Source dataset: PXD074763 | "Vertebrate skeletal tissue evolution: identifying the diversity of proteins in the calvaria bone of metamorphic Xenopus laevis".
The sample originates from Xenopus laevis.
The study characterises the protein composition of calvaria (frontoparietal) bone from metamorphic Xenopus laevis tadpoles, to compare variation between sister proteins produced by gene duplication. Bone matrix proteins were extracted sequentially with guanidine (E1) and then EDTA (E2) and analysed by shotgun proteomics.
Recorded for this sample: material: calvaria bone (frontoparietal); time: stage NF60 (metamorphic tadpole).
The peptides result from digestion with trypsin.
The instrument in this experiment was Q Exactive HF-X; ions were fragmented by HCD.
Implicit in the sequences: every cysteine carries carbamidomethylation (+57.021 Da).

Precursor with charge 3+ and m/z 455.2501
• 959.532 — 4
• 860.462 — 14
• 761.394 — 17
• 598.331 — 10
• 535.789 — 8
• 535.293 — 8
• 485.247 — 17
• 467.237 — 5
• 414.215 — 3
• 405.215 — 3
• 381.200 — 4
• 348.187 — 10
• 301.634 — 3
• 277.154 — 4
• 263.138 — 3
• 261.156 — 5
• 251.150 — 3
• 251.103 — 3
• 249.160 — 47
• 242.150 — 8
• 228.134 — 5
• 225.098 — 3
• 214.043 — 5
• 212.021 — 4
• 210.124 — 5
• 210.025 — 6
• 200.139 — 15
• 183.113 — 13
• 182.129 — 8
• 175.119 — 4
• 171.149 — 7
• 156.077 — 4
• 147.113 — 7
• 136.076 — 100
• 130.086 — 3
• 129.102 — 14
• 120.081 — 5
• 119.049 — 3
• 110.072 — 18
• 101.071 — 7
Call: YIQVVYLHSNK - almost certain
PTMs: none
Elemental formula: C64H98N16O17
Precursor error: -0.8 ppm
Backbone bonds with an ion: 9 of 10
From protein: Decorin (dcn.S, Q6GNX8)
Precursor neutral mass: 1362.728 Da
Order not fixed by the main ion series: Y1-I2
Marked peaks:
• 959.532 — 4 (y8)
• 860.462 — 14 (y7)
• 761.394 — 17 (y6)
• 598.331 — 10 (y5)
• 535.789 — 8 (y9-NH3²⁺)
• 535.293 — 8 (y9-H2O²⁺)
• 485.247 — 17 (y4)
• 467.237 — 5 (y4-H2O)
• 414.215 — 3 (internal YLH)
• 405.215 — 3 (b3)
• 381.200 — 4 (y6²⁺)
• 348.187 — 10 (y3)
• 301.634 — 3 (?)
• 277.154 — 4 (b2)
• 263.138 — 3 (internal VY)
• 261.156 — 5 (y2)
• 251.150 — 3 (internal LH)
• 251.103 — 3 (?)
• 249.160 — 47 (a2)
• 242.150 — 8 (internal IQ)
• 228.134 — 5 (internal QV)
• 225.098 — 3 (internal HS)
• 214.043 — 5 (?)
• 212.021 — 4 (?)
• 210.124 — 5 (?)
• 210.025 — 6 (?)
• 200.139 — 15 (internal QV-CO)
• 183.113 — 13 (?)
• 182.129 — 8 (?)
• 175.119 — 4 (?)
• 171.149 — 7 (?)
• 156.077 — 4 (?)
• 147.113 — 7 (y1)
• 136.076 — 100 (imm Y)
• 130.086 — 3 (y1-NH3)
• 129.102 — 14 (y1-H2O)
• 120.081 — 5 (?)
• 119.049 — 3 (?)
• 110.072 — 18 (imm H)
• 101.071 — 7 (imm Q)